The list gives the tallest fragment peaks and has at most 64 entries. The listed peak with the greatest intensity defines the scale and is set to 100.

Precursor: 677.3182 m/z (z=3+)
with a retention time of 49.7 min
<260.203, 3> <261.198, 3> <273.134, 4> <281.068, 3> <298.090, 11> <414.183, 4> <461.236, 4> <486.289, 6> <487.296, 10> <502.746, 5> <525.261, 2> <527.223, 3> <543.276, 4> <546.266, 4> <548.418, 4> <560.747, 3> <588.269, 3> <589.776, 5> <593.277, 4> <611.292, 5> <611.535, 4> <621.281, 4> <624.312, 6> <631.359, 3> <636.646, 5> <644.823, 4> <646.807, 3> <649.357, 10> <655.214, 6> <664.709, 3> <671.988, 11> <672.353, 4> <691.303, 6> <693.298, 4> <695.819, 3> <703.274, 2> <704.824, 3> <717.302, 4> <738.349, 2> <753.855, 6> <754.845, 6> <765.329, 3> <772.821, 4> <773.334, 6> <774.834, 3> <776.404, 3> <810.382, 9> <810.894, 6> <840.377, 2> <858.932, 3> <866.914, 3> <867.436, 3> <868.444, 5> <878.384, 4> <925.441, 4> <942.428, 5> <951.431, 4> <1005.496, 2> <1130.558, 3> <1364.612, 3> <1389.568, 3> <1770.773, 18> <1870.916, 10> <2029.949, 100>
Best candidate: C(+57.02)HLIVDNSSSMHYPELK
Probability correct: 99%
Next best: none
Mods: carbamidomethylation on C1 | Theoretical neutral mass: 2028.9397 Da | Cleavages seen: 10 of 16 | Observed mass: 2028.933 Da | Order taken from the database: C1-L3, V5-D6, S10-H12, P14-E15
Annotated peaks: 486.29 [y4], 649.36 [y5], 502.75 [y8(2+)], 546.27 [y9(2+)], 589.78 [y10(2+)], 646.81 [y11(2+)], 753.86 [y13(2+)], 810.38 [y14(2+)], 738.35 [b6], 691.30 [b12(2+)], 772.82 [b13(2+)], 1770.77 [b15], 942.43 [b16(2+)], 2029.95 [p], 527.22 [int(HYPE)]

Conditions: Organism of origin: Flavobacterium johnsoniae. The digesting enzyme was trypsin. Spectrometer: timsTOF Pro.